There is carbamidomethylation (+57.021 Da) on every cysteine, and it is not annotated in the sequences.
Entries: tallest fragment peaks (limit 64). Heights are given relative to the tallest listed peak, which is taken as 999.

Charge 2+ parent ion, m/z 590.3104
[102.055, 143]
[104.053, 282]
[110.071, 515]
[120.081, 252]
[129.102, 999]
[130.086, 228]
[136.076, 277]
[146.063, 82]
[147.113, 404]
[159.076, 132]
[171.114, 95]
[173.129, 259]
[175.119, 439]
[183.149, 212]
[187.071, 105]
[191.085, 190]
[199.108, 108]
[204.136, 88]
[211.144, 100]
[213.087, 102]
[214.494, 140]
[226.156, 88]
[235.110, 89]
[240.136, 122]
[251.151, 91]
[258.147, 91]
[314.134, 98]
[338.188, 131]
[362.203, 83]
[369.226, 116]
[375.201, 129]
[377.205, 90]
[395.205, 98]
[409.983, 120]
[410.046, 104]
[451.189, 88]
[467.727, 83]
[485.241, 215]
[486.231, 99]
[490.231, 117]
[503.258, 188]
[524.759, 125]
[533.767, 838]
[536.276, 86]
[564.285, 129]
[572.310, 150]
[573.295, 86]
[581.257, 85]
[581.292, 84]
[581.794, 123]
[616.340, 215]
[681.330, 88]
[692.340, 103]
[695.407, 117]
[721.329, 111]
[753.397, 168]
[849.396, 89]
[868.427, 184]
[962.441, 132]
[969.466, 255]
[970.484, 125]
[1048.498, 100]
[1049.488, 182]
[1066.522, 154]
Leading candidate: LPTDHLQNGGK
Match confidence: 0.99
Precursor error: +1.6 ppm
Share of listed intensity explained: 56%
Order not fixed by the main ion series: N8-G9
Fragment annotation: y1 147.113, y2 204.136, y4 375.201, y5 503.258, y6 616.340, y7 753.397, y7²⁺ 377.205, y8 868.427, y9 969.466, y9²⁺ 485.241, y10 1066.522, y10²⁺ 533.767, b2 211.144, b5 564.285, y1-H2O 129.102, y1-NH3 130.086, y5-NH3 486.231, y10-H2O 1048.498, y10-NH3 1049.488, y10-H2O²⁺ 524.759, a2 183.149, precursor-NH3²⁺ 581.794, internal PT-CO 171.114, internal PT 199.108, internal HL 251.151, internal PTD 314.134, internal PTDHLQ 692.340, immonium H 110.071

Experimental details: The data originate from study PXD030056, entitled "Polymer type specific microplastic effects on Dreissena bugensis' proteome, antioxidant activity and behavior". Origin (species): Dreissena rostriformis bugensis. Sample details: material: digestive gland. The enzyme used for digestion was trypsin. Spectra from Q Exactive HF-X.